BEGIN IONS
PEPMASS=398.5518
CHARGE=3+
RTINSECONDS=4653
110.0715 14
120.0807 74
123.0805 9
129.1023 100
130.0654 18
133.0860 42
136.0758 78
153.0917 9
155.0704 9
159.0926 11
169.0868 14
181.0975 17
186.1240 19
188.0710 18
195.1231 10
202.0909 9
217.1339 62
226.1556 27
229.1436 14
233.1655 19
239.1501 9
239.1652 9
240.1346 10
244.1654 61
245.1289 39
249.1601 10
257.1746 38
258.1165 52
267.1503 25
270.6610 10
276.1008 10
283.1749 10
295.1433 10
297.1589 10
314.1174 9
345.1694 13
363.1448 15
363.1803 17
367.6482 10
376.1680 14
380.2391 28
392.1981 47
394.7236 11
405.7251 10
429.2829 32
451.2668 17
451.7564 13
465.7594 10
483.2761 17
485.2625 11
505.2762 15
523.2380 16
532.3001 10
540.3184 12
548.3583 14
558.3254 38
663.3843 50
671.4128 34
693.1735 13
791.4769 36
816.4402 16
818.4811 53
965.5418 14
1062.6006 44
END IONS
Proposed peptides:
1. MPFFLEGKPK, 0.99
Formula: C58H88N12O13S; Calculated mass: 1192.6315 Da; Cleavages seen: 7 of 9; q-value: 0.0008; From protein: Tudor domain-containing protein 7 (TDRD7, Q8NHU6); Residues: 111-120
Interpreted peaks: immonium F 120.08, y1-H2O 129.10, y2-H2O 226.16, y2 244.17, y5-H2O(2+) 270.66, GKP internal 283.17, b3 376.17, PFF internal 392.20, y4 429.28, y8(2+) 483.28, b4 523.24, y5-H2O 540.32, y5 558.33, y6 671.41, y7 818.48, y8 965.54, y9 1062.60

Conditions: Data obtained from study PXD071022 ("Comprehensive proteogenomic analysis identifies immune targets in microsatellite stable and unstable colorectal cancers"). Species of origin: Homo sapiens. Sample details: material: primary tumor tissue (colon); clinical group: colorectal adenocarcinoma; extract: HLA class I peptides (W6/32 immunoprecipitation). No protease was added before measurement. Instrument | Orbitrap Ascend.